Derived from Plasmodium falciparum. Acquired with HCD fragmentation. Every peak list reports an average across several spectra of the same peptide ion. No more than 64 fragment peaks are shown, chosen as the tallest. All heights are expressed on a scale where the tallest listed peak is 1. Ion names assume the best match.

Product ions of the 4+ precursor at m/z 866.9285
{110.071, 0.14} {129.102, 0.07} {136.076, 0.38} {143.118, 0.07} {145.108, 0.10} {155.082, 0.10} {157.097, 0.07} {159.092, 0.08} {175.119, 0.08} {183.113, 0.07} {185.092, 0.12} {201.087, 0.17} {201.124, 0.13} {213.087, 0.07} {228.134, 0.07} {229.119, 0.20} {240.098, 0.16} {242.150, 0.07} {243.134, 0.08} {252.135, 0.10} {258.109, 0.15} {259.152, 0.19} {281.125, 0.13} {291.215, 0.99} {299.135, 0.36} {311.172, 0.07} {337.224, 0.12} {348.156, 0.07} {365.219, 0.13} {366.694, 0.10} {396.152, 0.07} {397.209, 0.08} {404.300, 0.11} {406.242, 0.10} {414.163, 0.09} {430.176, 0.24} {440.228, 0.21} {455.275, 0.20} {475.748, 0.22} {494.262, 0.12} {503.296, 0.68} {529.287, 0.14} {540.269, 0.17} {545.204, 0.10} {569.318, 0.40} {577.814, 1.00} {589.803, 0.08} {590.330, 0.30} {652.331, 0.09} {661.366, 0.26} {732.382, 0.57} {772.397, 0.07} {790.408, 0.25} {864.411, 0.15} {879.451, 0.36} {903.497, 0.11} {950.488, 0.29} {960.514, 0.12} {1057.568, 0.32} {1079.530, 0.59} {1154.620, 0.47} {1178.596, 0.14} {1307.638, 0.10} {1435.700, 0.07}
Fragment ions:
291.215 → y1
406.242 → y2
503.296 → y3
590.330 → y4
661.366 → y5
790.408 → y6
903.497 → y7
960.514 → y8
1057.568 → y9
529.287 → y9^2+
1154.620 → y10
577.814 → y10^2+
259.152 → b1
455.275 → b3
569.318 → b4
732.382 → b5
879.451 → b6
950.488 → b7
1079.530 → b8
1178.596 → b9
1307.638 → b10
1435.700 → b11
772.397 → y6-H2O
155.082 → int(PG)
157.097 → int(PS-CO)
185.092 → int(PS)
201.087 → int(AE)
201.124 → int(EV-CO)
213.087 → int(DP)
229.119 → int(EV)
240.098 → int(EQ-H2O)
242.150 → int(QI)
243.134 → int(IE)
252.135 → int(PPG)
258.109 → int(EQ)
281.125 → int(PSN-H2O)
299.135 → int(PSN)
311.172 → int(PVN)
348.156 → int(FAE)
365.219 → int(PPGI)
397.209 → int(PGIE)
414.163 → int(DPSN)
430.176 → int(PSNM)
494.262 → int(PPGIE)
136.076 → imm Y
145.108 → cleaved tag
Rank 1: [iTRAQ4plex]-NPVNYFAEVEQIAFDPSNMPPGIEASPDK[iTRAQ4plex]
Match confidence: 0.99
Modified residues: an iTRAQ 4-plex tag on the N-terminus and an iTRAQ 4-plex tag on K29
Elemental formula: C150[13C]6H234N36[15N]2O49S
Calculated monoisotopic mass: 3463.6850 Da
Intensity explained: 85%